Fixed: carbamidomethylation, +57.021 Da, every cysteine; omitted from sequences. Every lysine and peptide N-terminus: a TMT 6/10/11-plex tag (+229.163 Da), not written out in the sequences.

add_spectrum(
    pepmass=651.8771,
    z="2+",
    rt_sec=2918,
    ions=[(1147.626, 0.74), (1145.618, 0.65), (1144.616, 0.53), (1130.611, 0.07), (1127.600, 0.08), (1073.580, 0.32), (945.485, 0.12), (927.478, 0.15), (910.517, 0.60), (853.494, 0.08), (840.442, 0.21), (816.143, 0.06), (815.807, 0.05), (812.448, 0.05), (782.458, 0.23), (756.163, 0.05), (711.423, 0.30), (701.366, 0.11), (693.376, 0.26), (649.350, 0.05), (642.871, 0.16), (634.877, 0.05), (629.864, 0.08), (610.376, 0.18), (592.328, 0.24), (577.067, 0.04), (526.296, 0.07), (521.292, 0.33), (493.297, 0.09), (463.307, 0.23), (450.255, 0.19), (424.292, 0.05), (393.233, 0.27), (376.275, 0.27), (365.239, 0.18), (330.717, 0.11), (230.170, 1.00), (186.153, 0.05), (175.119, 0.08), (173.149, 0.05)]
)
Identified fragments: 376.275 y1, 463.307 y2, 610.376 y3, 711.423 y4, 782.458 y5, 853.494 y6, 910.517 y7, 393.233 b1, 450.255 b2, 521.292 b3, 592.328 b4, 693.376 b5, 840.442 b6, 927.478 b7, 365.239 a1, 493.297 a3, 812.448 a6, 642.871 p-18^2, 230.170 cleaved tag
Putative peptide: YGAATFSK - 99%
Mods: only the fixed ones
Calculated mass: 1301.7385 Da
Mass error: +0.9 ppm
Species: Felis catus
Stretches of unproven order: none

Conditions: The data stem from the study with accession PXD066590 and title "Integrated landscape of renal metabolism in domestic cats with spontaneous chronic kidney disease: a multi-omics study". Sampled organism(s): Felis catus. Conditions of this sample: material: kidney medulla. Peptides were generated by digestion with trypsin. Acquired on Orbitrap Fusion Lumos.